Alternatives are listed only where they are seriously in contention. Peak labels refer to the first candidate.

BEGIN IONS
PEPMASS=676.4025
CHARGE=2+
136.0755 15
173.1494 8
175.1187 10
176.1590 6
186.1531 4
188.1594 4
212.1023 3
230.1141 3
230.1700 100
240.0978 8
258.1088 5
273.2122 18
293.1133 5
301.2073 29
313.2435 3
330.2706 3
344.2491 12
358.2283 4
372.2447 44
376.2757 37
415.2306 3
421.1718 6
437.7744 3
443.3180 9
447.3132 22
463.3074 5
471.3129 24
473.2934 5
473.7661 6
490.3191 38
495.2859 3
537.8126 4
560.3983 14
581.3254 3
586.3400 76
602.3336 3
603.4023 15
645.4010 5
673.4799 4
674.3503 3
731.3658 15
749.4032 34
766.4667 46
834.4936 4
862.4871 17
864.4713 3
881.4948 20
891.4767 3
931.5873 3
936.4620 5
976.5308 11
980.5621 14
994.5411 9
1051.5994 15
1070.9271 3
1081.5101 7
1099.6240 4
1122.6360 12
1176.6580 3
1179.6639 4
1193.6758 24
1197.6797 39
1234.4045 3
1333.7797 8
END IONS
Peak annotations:
- y1, 376.2757
- y2, 490.3191
- y3, 603.4023
- y4, 766.4667
- y5, 881.4948
- y6, 980.5621
- y7, 1051.5994
- b1, 301.2073
- b2, 372.2447
- b3, 471.3129
- b4, 586.3400
- b5, 749.4032
- b6, 862.4871
- b7, 976.5308
- y2-NH3, 473.2934
- y5-NH3, 864.4713
- a1, 273.2122
- a2, 344.2491
- a3, 443.3180
- a6, 834.4936
- imm Y, 136.0755
- whole tag, 230.1700
Sequence: (+229.16)-AAVDYINK(+229.16)
Probability: 99%
Mass error: -0.6 ppm; Cleavages seen: 7 of 7; Source protein: Alpha-2-HS-glycoprotein (AHSG, P12763); Position in protein: 43-50

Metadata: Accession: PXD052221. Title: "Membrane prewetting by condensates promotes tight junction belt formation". The sample was sourced from Canis lupus familiaris. Recorded for this sample: strain: MDCK-II. Protease for the digest: trypsin. Mass spectrometer: Orbitrap Fusion Lumos.